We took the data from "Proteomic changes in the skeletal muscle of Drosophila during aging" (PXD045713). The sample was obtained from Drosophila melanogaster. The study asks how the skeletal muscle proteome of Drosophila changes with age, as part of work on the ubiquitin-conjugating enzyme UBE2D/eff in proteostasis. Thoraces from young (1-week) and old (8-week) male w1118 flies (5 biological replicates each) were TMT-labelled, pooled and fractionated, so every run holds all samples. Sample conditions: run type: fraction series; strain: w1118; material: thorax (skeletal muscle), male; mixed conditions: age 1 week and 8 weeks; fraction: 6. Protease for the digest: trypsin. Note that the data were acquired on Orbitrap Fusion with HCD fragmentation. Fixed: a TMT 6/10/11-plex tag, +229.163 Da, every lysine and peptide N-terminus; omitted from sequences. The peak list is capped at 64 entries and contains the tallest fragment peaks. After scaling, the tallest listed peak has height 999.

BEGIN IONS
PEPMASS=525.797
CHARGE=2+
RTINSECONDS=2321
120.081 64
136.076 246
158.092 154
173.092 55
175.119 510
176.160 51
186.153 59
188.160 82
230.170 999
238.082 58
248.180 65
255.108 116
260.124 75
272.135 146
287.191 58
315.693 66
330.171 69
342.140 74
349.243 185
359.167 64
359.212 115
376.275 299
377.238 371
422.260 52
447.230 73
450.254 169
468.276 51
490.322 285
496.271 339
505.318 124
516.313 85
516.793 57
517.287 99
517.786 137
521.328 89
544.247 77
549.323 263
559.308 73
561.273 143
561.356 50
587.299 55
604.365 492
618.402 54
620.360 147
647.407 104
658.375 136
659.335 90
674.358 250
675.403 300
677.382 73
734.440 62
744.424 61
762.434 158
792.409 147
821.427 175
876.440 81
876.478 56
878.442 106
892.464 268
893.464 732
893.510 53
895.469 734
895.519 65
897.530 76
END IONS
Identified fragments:
175.119,y1
447.230,y4
561.273,y5
674.358,y6
377.238,b1
490.322,b2
604.365,b3
675.403,b4
762.434,b5
876.478,b6
158.092,y1-NH3
272.135,y2-NH3
359.167,y3-NH3
544.247,y5-NH3
658.375,b4-NH3
744.424,b5-H2O
349.243,a1
647.407,a4
734.440,a5
516.793,parent-H2O++
517.287,parent-NH3++
120.081,imm. F
230.170,tag ion
Putative peptide: FLNASNR
Estimated confidence: firm
Close rivals: none found
Molecular formula: C43[13C]4H76N13[15N]O13 | Source protein: Nuclear pore complex protein Nup154 (Nup154, Q9V463)